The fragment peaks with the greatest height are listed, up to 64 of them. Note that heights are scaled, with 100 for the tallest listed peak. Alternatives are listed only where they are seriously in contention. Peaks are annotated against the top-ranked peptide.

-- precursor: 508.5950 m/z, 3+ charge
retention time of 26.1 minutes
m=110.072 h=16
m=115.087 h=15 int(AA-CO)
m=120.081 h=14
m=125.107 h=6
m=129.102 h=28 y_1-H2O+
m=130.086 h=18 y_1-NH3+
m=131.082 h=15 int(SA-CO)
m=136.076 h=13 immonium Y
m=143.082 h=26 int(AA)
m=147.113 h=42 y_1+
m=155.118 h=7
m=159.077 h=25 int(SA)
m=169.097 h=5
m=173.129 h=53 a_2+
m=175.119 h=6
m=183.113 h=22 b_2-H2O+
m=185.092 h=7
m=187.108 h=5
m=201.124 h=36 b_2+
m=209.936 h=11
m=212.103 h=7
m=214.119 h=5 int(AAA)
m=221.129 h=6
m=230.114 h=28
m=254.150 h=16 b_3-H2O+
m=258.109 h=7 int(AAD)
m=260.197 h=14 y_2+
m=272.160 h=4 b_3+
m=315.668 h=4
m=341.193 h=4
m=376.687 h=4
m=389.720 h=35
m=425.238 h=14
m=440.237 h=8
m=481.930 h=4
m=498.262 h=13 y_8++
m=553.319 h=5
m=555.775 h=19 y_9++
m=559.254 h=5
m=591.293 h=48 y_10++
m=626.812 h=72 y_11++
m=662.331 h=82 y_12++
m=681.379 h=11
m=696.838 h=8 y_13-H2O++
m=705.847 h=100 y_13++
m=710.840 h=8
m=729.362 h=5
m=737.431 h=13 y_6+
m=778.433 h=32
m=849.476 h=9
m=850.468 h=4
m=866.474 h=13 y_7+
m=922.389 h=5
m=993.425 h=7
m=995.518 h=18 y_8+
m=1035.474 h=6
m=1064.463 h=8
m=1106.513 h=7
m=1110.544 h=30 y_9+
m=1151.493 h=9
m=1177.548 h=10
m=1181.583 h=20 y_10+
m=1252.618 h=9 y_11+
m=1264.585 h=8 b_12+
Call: LSAAADEETRGYLK
Confidence: very high
Precursor error: +0.3 ppm | Bond coverage: 10 of 13 | Protein match: Methyl-accepting chemotaxis protein (pilJ, Q0KDN4) | Position in protein: 282-295 | Protein's organism: Cupriavidus necator
Probably mixed in: QTLM(+15.99)SVAPGALHQR, 3+, precursor 508.94. Ions: y_1+ 175.119, b_2+ 230.114, y_3+ 440.237, y_4+ 553.319, y_6+ 681.379, y_7+ 778.433

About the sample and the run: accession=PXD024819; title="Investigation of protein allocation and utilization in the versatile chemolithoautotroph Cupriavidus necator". Sample species: Cupriavidus necator H16. Recorded for this sample: strain: H16 (DSM 428); genome: GCA_000009285.2; material: whole cells; setting: chemostat steady state; medium: minimal medium, ammonium limitation (fructose carbon source); dilution rate: 0.20 per hour. Proteins were proteolysed with trypsin. Run on Q Exactive HF, fragmented with HCD.